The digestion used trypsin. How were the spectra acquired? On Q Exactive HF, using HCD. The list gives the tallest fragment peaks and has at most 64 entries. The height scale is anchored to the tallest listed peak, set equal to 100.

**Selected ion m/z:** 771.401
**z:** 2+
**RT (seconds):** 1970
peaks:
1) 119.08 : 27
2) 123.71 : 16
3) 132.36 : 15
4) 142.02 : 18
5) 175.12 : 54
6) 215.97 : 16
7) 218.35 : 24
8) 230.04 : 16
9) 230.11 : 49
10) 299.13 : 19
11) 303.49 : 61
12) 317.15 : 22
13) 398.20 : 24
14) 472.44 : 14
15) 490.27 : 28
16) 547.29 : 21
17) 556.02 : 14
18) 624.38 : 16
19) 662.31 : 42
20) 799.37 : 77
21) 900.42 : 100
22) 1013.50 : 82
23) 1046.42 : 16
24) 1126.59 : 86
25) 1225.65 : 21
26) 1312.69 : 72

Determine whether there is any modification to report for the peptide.
Nope.

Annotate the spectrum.
y1 +R 175.12; y4 +SVE 490.27; y6 +GD 662.31; y7 +H 799.37; y8 +T 900.42; y9 +L 1013.50; y10 +L 1126.59; y11 +V 1225.65; y12 +S 1312.69; b2 +TQ 230.11; b3 +S 317.15; b3-H2O 299.13; b4-H2O 398.20; b6-H2O 624.38

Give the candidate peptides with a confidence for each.
* TQSVLLTHGDSVER (prob. 99%)

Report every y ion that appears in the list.
y1, y4, y6, y7, y8, y9, y10, y11 and y12.

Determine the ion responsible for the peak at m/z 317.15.
At m/z 317.15: b3, corresponding to the first 3 residues (TQS), charge 1+.